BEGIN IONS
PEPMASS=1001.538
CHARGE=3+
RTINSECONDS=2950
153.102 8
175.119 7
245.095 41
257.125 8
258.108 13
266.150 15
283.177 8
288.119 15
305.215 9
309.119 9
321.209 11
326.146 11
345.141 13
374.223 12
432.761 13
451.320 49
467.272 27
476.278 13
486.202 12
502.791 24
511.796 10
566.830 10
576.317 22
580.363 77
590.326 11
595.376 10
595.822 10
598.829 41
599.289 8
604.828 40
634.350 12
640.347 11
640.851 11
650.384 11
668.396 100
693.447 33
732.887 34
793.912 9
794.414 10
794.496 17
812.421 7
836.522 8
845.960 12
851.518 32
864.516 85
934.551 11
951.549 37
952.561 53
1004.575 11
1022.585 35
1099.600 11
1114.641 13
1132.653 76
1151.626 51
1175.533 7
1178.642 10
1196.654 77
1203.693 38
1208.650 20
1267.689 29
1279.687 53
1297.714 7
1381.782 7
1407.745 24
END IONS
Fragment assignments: 668.396 [b3]; 864.516 [b5]; 580.363 [y2]; 1196.654 [y8]; 1132.653 [y8-CH4SO]; 952.561 [y6]; 1279.687 [b10]; 1151.626 [b8]; 451.320 [y1]; 245.095 [PM(+15.99) internal]; 598.829 [y8 2+]; 1203.693 [y9-CH4SO]; 951.549 [b6]; 1022.585 [b7]; 693.447 [y3]; 851.518 [y5]; 1267.689 [y9]; 1407.745 [b11]; 1208.650 [b9]; 794.496 [y4]; 288.119 [SAE internal]; 258.108 [AEG internal]; 345.141 [SAEG internal]; 634.350 [y9 2+]; 1099.600 [y7]; 1004.575 [b7-H2O]; 650.384 [b3-H2O]; 934.551 [y6-H2O]; 566.830 [y8-CH4SO 2+]; 1178.642 [y8-H2O]; 305.215 [intact tag]; 257.125 [GAQ internal]; 836.522 [a5]
Top hit: (+304.21)-YLSPVSAEGAQGGTIAPM(+15.99)TGTIEK(+304.21)
P(correct): 99%
Modified residues: a TMTpro tag on the N-terminus, oxidation on M18 and a TMTpro tag on K24
Molecular formula: C119[13C]14H218N28[15N]4O43S
Protein: Methylcrotonoyl-CoA carboxylase subunit alpha, mitochondrial (Mccc1, Q99MR8)

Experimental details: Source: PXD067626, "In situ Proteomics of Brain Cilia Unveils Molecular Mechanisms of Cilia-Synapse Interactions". The analysed material came from Mus musculus. Experimental condition: extract: streptavidin-enriched biotinylated proteins; fraction: fraction 2. Digestion was done with trypsin. Frag. method: HCD.